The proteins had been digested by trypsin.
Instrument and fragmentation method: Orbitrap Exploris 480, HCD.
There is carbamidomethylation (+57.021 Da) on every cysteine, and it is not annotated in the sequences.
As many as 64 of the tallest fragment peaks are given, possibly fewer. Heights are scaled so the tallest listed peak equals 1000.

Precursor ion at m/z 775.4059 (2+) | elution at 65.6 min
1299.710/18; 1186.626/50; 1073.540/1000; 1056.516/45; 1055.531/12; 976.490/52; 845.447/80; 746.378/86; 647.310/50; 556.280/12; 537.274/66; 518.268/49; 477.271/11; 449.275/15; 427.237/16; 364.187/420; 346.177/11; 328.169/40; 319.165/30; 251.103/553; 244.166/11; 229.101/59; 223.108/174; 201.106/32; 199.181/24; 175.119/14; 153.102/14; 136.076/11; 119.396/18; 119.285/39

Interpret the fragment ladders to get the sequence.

A neutral mass of 1548.797 Da follows from the precursor at m/z 775.4059 with charge 2+.

Here is the y series, read from the C-terminus and starting from water plus a proton (19.018):
y1 175.119: +156.101 = R
y? 518.268: +343.149 = a gap that this step does not resolve
y? 647.310: +129.042 = E
y? 746.378: +99.068 = V
y? 845.447: +99.069 = V
y? 976.490: +131.043 = M
y? 1073.540: +97.050 = P
y? 1186.626: +113.086 = L/I
y? 1299.710: +113.084 = L/I
The whole peptide (MH+) lies 250.09 above the last y ion, matching possibly S + Y (order not shown)

b ions: N-terminus first, starting mass one proton (1.007):
b2 251.103: +250.096 = possibly S + Y (order not shown)
b3 364.187: +113.084 = L/I
b4 477.271: +113.084 = L/I

Sequence with mass gaps: [250.096 Da]LLPMVVE[343.149 Da]R. Each L may be isoleucine.

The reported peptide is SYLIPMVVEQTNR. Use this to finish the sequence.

SY accounts for the 250.096 gap (calc. 250.095).
QTN accounts for the 343.149 gap (calc. 343.149).
Whole peptide: calculated 1548.797 Da, measured 1548.797.

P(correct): 99%
Marked peaks: y9 1073.540, b2 251.103, b3 364.187, a2 223.108, y6 746.378, y7 845.447, y9 2+ 537.274, int PM 229.101, y8 976.490, y10 1186.626, y5 647.310, y4 518.268, y9-NH3 1056.516, int PMV 328.169, int PM-CO 201.106, y11 1299.710, int PMVV 427.237, a4 449.275, y1 175.119, int PMVVE 556.280, y9-H2O 1055.531, b4 477.271, b3-H2O 346.177, immonium Y 136.076